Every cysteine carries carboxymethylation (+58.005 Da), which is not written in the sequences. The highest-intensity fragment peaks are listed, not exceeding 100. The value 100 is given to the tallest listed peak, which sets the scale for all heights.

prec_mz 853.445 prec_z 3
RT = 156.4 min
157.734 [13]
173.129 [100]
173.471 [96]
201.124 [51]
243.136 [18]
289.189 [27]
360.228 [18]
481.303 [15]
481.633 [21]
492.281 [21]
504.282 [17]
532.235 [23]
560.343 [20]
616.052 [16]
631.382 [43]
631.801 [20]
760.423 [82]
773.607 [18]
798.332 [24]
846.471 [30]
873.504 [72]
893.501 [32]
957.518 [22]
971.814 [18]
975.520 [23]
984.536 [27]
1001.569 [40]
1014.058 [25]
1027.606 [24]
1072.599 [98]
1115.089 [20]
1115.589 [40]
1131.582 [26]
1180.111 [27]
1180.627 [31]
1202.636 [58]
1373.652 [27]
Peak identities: 289.189 y3, 360.228 y4, 560.343 y6, 631.382 y7, 760.423 y8, 873.504 y9, 1001.569 y10, 1072.599 y11, 957.518 y18(2+), 1014.058 y19(2+), 1115.089 y21(2+), 201.124 b2, 1373.652 b12, 984.536 y10-NH3, 492.281 y10-H2O(2+), 173.129 a2, 243.136 int LE, 1115.589 y21(2+) iso1
Hits:
* SLESDLEDLKDQIAQLEASLAAAK	99%
Modified residues: none | Calculated mass: 2557.3123 Da | Share of listed intensity explained: 59% | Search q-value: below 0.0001 | Taxon: Sus scrofa
Probable second peptide in the scan: YATQLQQIQGLIGGLETQLSELR (3+), giving 504.282 y4, 846.471 y7, 975.520 y8, 1131.582 b10

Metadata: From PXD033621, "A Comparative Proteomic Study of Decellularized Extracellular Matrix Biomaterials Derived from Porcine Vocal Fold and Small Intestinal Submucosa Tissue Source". The analysed material came from Sus scrofa. The sample: material: vocal fold; treatment: decellularized. The proteins underwent trypsin digestion. Run on Orbitrap Fusion.